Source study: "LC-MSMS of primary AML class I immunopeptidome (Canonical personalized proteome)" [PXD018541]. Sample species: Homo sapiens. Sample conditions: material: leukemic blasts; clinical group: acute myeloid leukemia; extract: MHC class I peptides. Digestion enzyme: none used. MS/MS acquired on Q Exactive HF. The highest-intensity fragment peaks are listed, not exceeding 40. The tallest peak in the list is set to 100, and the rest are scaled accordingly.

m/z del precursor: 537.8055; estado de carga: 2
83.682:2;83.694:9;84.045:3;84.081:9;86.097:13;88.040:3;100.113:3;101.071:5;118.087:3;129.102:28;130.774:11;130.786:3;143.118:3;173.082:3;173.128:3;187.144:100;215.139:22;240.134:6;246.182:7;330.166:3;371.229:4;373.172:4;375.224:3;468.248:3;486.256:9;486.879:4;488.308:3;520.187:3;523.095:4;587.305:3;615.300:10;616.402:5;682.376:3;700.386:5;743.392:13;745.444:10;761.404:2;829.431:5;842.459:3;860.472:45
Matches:
1) TLDEKIEKV | near certain
Monoisotopic mass: 1073.5968 Da
Precursor error: -0.4 ppm
Taxon: Homo sapiens
Observed mass: 1073.596 Da
Order taken from the database: T1-L2
Ion assignments:
y1: 118.087
y2: 246.182
y3: 375.224
y4: 488.308
y5: 616.402
y6: 745.444
y7: 860.472
b2: 215.139
b3: 330.166
b5: 587.305
b6: 700.386
b7: 829.431
y7-H2O: 842.459
b6-H2O: 682.376
a2: 187.144
EKI internal: 371.229
DEK internal: 373.172
LDEK internal: 486.256
E-H2O immonium: 84.045
K-NH3 immonium: 84.081
L/I immonium: 86.097
D immonium: 88.040